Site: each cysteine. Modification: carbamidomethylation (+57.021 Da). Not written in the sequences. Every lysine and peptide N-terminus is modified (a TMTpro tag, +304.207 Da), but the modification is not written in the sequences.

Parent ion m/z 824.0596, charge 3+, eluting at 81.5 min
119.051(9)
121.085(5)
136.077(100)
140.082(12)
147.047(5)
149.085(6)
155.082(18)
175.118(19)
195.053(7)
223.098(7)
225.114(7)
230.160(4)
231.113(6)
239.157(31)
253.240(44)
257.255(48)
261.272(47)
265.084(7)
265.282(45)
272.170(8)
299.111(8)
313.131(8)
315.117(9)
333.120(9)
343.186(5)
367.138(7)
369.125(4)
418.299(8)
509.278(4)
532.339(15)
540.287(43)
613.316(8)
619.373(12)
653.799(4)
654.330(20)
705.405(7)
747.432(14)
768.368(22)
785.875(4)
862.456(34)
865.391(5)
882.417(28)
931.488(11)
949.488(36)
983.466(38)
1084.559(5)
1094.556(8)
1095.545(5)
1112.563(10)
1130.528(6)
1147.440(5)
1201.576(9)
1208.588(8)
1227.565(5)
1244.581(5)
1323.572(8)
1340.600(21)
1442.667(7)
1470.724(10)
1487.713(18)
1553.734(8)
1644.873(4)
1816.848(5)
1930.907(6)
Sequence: LNSQDSYNNFTNNNPGNPR
Conf.: 99%
PTMs: only the fixed ones; Formula: C97[13C]7H157N31[15N]2O37; Precursor error: -1.0 ppm; Matched intensity: 56%; Stretches of unproven order: P15-N17
Interpreted peaks:
136.077	immonium Y
155.082	internal PG
175.118	y1
272.170	y2
418.299	b1
532.339	b2
540.287	y5
619.373	b3
654.330	y6
747.432	b4
768.368	y7
862.456	b5
865.391	y8-NH3
882.417	y8
931.488	b6-H2O
949.488	b6
983.466	y9
1084.559	a7
1094.556	b7-H2O
1095.545	b7-NH3
1112.563	b7
1130.528	y10
1208.588	b8-H2O
1227.565	y11-NH3
1244.581	y11
1340.600	y12-H2O
1487.713	b10
1816.848	b13
1930.907	b14

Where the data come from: Species of origin: Cricetulus griseus. Cell pellets lysed in RIPA, reduced/alkylated, on-bead trypsin digestion (KingFisher), TMTpro 16plex labeling, mixed, high-pH reversed-phase fractionation; nanoLC on Aurora C18 column with timsTOF Pro in DDA-PASEF positive mode. The sample: run type: fraction series; strain: CHO-K1 GS; material: cells; extract: tryptic peptides, high pH reversed-phase fraction; fraction: fraction 2. The proteins had been digested by trypsin. The measurements were made on timsTOF Pro.